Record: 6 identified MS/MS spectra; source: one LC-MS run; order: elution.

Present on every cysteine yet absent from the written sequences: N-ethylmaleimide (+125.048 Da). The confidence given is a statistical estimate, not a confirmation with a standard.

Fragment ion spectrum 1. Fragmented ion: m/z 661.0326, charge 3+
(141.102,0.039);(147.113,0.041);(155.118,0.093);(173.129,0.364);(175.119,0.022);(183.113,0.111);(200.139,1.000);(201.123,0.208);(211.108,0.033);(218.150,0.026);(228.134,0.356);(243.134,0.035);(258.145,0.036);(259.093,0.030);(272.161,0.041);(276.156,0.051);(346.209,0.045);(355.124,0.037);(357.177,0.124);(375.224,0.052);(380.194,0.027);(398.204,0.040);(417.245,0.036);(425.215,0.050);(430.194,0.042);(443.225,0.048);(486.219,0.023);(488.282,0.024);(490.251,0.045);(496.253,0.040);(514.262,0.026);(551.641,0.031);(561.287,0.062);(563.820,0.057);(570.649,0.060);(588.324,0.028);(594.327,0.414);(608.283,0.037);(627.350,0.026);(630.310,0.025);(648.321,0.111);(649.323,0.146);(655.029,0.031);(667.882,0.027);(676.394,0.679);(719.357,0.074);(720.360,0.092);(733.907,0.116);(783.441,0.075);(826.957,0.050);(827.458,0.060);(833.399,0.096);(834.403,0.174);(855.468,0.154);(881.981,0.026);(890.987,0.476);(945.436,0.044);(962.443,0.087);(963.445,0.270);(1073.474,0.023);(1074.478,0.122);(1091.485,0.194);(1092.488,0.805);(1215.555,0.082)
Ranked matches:
#1 TVAGSVDPKPVTRPATTGAR - strong
Ions assigned: a2 (173.13), y1 (175.12), b2-18 (183.11), b2 (201.12), b3 (272.16), b5-18 (398.20), y11^2 (563.82), y17^3 (570.65), y18^3 (594.33), y19^3 (627.35), b7 (630.31), parent-18^3 (655.03), y13-17^2 (667.88), y13^2 (676.39), y14^2 (733.91), y15^2 (783.44), y16^2 (826.96), y16^2 isotope (827.46), y18-18^2 (881.98), y18^2 (890.99)
Further peaks fit a co-eluting peptide: NIEENASADVEK (2+, m/z 659.81): y1 (147.11), b2 (228.13), y2 (276.16), b3 (357.18), y3 (375.22), b4 (486.22), y4 (490.25), y5 (561.29), y6 (648.32), y7 (719.36), y8 (833.40), y9 (962.44), y10 (1091.49)

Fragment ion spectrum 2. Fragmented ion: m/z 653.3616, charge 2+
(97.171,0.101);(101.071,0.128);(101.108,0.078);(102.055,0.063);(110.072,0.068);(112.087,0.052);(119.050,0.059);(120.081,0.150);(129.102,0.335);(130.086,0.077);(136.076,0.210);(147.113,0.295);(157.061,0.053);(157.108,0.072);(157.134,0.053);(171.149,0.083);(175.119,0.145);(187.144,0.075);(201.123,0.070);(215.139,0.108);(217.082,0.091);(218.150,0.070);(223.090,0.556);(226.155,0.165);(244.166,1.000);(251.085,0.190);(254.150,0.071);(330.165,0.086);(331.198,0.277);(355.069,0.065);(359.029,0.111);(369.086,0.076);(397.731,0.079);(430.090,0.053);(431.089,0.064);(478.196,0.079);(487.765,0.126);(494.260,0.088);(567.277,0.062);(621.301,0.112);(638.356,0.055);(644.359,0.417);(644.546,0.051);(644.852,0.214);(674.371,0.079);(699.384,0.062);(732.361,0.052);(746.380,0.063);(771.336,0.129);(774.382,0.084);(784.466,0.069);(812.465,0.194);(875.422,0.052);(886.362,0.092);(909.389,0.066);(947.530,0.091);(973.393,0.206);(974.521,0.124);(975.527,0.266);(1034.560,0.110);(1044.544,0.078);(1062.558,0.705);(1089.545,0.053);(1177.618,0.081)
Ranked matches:
#1 RQEAITIYSPK - very strong
Ions assigned: immonium Q (101.07), immonium K (101.11), immonium E (102.06), immonium R-17 (112.09), y1-18 (129.10), y1-17 (130.09), immonium Y (136.08), y1 (147.11), int. IT-28 (187.14), int. IT (215.14), y2-18 (226.16), y2 (244.17), y3 (331.20), b7-18^2 (397.73), y4 (494.26), parent-18^2 (644.36), parent-17^2 (644.85), b6 (699.38), a7 (784.47), b7 (812.47), a8 (947.53), b8 (975.53), a9 (1034.56), b9-18 (1044.54), b9 (1062.56)

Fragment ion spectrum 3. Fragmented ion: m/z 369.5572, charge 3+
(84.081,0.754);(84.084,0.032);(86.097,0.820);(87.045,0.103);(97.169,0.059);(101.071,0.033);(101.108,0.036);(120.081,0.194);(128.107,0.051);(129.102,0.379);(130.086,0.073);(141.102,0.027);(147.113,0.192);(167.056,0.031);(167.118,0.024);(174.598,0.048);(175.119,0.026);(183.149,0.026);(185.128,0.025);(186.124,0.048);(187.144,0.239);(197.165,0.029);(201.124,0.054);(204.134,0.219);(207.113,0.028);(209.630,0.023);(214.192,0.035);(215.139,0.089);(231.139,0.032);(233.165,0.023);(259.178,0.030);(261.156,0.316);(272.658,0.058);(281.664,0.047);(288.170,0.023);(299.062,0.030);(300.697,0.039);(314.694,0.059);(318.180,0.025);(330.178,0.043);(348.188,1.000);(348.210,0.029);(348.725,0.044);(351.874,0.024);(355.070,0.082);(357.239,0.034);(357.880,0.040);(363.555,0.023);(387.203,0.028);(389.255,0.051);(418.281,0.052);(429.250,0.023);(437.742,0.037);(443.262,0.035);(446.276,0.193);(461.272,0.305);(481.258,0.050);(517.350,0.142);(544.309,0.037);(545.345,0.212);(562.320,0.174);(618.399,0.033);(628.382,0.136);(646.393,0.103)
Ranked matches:
#1 KIFGVTLSGGK - very strong
Ions assigned: immonium K-17 (84.08), immonium L/I (86.10), a1 (101.11), immonium F (120.08), y1-18 (129.10), y1-17 (130.09), y1 (147.11), y4^2 (174.60), b3-18^2 (186.12), int. TL-28 (187.14), int. VT (201.12), y2 (204.13), a2 (214.19), int. TL (215.14), y5^2 (231.14), y3 (261.16), y6-18^2 (272.66), y6^2 (281.66), b6-18^2 (314.69), int. IFG (318.18), y4-18 (330.18), y4 (348.19), parent-18^3 (363.56), b3 (389.26), a4 (418.28), b4-17 (429.25), y5-18 (443.26), b4 (446.28), y5 (461.27), a5 (517.35), y6-18 (544.31), b5 (545.35), y6 (562.32), a6 (618.40), b6-18 (628.38), b6 (646.39)

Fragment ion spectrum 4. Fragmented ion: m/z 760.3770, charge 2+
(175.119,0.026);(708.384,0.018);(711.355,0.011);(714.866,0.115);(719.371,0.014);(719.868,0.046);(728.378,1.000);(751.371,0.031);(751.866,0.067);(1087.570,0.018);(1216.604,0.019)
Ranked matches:
#1 M(+15.99)REHLELFWSR - strong
Ions assigned: y1 (175.12), y5 (708.38), parent-64^2 (728.38), parent-18^2 (751.37), parent-17^2 (751.87), y8 (1087.57), y9 (1216.60)

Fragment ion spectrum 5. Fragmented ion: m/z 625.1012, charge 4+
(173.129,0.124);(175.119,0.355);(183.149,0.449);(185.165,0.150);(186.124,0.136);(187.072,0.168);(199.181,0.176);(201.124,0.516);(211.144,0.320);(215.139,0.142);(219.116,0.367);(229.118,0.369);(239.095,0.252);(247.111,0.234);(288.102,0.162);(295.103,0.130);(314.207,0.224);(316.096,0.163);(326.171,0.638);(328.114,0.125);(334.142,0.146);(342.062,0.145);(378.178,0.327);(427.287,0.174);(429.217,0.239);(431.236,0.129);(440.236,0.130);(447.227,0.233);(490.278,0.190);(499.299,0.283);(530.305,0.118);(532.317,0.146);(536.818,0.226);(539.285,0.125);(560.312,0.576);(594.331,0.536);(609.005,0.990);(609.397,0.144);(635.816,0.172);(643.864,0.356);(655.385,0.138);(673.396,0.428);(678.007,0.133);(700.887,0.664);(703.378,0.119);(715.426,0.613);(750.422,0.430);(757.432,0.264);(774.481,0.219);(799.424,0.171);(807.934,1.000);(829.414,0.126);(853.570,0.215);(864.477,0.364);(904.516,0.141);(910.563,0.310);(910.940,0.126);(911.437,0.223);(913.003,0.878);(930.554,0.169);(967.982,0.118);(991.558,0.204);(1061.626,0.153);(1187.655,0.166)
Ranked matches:
#1 M(+15.99)VSLLIPLDVNVDAASKPKPAFR - very strong
Ions assigned: int. SL-28 (173.13), y1 (175.12), int. IP-28 (183.15), int. DA (187.07), int. SL (201.12), int. IP (211.14), a2 (219.12), int. LD (229.12), b2 (247.11), int. SLL (314.21), int. PLD (326.17), b3 (334.14), b4-18 (429.22), b4 (447.23), y4 (490.28), a5 (532.32), y10^2 (536.82), int. PLDVN (539.29), b5 (560.31), y11^2 (594.33), y17^3 (609.01), b6-64 (609.40), y12^2 (643.86), b6-18 (655.39), b6 (673.40), y13^2 (700.89), y6 (715.43), y14^2 (750.42), y15-17^2 (799.42), y15^2 (807.93), y16^2 (864.48), y17^2 (913.00), y8 (930.55), y11 (1187.66)

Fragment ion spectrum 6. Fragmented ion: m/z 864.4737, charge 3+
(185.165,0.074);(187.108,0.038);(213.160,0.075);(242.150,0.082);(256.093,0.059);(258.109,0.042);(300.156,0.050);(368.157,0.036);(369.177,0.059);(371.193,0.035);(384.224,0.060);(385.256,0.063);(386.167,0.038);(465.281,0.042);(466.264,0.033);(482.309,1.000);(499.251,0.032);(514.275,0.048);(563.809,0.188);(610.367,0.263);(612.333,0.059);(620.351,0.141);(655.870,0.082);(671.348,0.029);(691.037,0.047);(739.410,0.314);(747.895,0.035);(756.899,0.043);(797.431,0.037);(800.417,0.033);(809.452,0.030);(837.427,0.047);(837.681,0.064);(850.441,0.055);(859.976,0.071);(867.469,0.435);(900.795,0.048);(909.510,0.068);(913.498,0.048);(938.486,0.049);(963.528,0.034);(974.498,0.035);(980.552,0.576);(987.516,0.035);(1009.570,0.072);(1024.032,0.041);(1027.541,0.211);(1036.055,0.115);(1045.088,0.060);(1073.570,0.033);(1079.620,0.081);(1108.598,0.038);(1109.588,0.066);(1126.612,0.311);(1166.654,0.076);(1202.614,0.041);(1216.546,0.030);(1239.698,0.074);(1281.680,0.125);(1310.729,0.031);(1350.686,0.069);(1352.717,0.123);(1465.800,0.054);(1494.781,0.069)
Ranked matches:
#1 VLGNVESTLNVLADSVLQEQPPLR - very strong
Ions assigned: a2 (185.17), int. SV (187.11), b2 (213.16), int. LQ (242.15), int. QE (258.11), int. LAD (300.16), int. QEQ-18 (368.16), int. LQE (371.19), b4 (384.22), y3 (385.26), int. QEQ (386.17), b5-18 (465.28), b5-17 (466.26), y4 (482.31), int. LQEQ (499.25), y5 (610.37), b6 (612.33), y6 (739.41), b8 (800.42), y7-17 (850.44), y7 (867.47), b9 (913.50), y8-17 (963.53), y8 (980.55), b10 (1027.54), y9 (1079.62), b11-18 (1108.60), b11-17 (1109.59), b11 (1126.61), y10 (1166.65), b12 (1239.70), y11 (1281.68), b13 (1310.73), y12 (1352.72), y13 (1465.80), b15-18 (1494.78)

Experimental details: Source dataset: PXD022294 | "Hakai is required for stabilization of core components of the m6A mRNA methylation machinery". The sample originates from Drosophila melanogaster. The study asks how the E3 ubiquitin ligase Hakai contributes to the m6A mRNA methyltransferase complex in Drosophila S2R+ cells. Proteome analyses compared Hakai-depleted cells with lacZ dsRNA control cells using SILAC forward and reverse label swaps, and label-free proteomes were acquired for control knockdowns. Conditions of this sample: strain: S2R+; material: cells; genotype: control knockdown (lacZ dsRNA). Proteolysis was carried out with trypsin. These are HCD spectra acquired on Q Exactive Plus.